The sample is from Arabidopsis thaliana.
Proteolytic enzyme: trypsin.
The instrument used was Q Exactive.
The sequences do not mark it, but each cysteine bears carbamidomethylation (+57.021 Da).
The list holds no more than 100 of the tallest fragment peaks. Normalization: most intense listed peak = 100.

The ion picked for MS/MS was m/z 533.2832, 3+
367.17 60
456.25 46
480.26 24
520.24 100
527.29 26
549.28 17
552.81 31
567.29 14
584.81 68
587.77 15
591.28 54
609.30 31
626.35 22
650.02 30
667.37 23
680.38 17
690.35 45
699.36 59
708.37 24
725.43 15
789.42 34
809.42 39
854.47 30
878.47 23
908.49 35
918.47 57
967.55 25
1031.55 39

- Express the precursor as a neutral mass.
  First m/z − 1.00728, then × 3: 1596.828 Da.

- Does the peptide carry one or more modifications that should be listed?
  Yes. Reportable: oxidation on M12.

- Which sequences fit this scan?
  #1 SITQHIEVVAPM[Oxidation]EK | 99%

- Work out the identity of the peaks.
  520.24 y4
584.81 y10^2+
699.36 y12^2+
918.47 y8
591.28 y5
456.25 y4-CH4SO
690.35 y6
1031.55 y9
809.42 b7
908.49 b8
789.42 y7
552.81 y10-CH4SO^2+
854.47 y8-CH4SO
527.29 precursor-H2O^3+
967.55 y9-CH4SO
480.26 int. ITQH
667.37 y12-CH4SO^2+
626.35 y6-CH4SO
680.38 b6
549.28 b5-H2O
567.29 b5

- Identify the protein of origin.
  DEAD-box ATP-dependent RNA helicase 14 (RH14, Q8H136), residues 376 to 389; it is shared, with other genes numbering 3.

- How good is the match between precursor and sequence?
  +6.0 ppm, based on a calculated m/z of 533.2800.

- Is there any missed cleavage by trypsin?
  No missed sites.